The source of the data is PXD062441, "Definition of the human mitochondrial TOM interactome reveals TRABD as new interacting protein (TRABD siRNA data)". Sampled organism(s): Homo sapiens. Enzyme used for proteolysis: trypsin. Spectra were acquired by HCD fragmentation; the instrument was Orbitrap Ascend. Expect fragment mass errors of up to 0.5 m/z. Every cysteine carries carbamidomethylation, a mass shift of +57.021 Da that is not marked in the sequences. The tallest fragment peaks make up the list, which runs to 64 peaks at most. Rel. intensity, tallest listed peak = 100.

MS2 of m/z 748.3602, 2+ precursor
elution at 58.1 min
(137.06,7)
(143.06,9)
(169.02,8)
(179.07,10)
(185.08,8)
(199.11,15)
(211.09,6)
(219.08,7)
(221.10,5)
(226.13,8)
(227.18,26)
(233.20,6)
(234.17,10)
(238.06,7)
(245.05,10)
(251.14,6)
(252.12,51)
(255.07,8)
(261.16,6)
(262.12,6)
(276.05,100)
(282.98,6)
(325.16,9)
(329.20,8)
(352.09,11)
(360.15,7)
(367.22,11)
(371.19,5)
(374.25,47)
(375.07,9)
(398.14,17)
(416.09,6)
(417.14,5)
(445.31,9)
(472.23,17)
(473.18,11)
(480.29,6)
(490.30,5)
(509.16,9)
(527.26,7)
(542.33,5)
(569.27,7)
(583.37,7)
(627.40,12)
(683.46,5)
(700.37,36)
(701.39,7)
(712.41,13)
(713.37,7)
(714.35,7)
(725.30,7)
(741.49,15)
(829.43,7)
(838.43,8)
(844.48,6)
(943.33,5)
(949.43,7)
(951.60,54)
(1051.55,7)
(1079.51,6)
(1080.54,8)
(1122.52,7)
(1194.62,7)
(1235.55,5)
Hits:
- EGGGDEPLNFLDPK[Label:13C(6)15N(2)] 99%
PTMs: a heavy SILAC label on K14 | Elemental formula: C59[13C]6H98N14[15N]2O24 | Theoretical neutral mass: 1494.7082 Da | Precursor error: -1.6 ppm | Intensity explained: 29% | Backbone bonds with an ion: 7 of 13 | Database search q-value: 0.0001 | Stretches of unproven order: E1-D5, P7-L8, P13-K14
Assignments: y8 = 951.60, y2 = 252.12, b5-H2O = 398.14, y6 = 741.49, y5 = 627.40, y3 = 367.22, y2-H2O = 234.17, b3-H2O = 226.13, y9 = 1080.54, b2-H2O = 169.02, b6-H2O = 527.26, y1-H2O = 137.06, y4 = 480.29, b5 = 416.09, y11-NH3 = 1235.55